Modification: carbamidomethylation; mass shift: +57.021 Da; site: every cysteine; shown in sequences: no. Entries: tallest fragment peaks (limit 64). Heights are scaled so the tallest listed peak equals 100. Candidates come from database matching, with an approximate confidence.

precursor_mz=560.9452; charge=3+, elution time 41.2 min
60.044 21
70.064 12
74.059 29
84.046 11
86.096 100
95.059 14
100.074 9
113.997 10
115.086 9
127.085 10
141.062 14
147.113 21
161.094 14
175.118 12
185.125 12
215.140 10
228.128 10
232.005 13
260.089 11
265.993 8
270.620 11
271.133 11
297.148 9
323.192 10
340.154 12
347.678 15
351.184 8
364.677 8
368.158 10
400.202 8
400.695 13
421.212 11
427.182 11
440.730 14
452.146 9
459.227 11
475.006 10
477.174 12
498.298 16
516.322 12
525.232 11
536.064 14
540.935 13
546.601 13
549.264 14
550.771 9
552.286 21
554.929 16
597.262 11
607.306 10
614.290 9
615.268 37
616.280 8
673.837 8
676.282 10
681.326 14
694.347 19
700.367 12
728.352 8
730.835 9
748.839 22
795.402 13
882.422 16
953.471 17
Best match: IAGGSGDGIASTSQNFAK - high
Modifications: none
Elemental formula: C70H113N21O27
Calculated monoisotopic mass: 1679.8115 Da
Mass error: +1.4 ppm
Annotation: 86.096: imm(L/I); 615.268: b8; 74.059: y1^2+; 748.839: y16^2+; 147.113: y1; 60.044: imm(S); 694.347: y6; 953.471: y9; 882.422: y8; 554.929: precursor-18^3+; 347.678: y6^2+; 795.402: y7; 185.125: b2; 597.262: b8-18; 607.306: y5; 728.352: b9

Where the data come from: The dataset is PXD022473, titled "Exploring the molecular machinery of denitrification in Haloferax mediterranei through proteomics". This one is from Haloferax mediterranei ATCC 33500. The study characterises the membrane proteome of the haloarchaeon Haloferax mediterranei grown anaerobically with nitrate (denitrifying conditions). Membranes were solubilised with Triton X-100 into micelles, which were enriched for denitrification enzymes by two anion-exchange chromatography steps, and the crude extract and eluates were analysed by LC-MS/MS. Sample conditions: strain: R-4 (ATCC 33500); material: membrane fraction (detergent micelles); genotype: wild type; treatment: anaerobic with 50 mM nitrate (denitrifying); time: 6 days anaerobic incubation; medium: 20% salt water with 0.5% yeast extract; extract: Triton X-100 solubilised membrane proteins; method: reversed-phase peptide LC, positive ESI QTOF, Auto MS/MS. The protease used was trypsin. Note that fragmentation was by CID.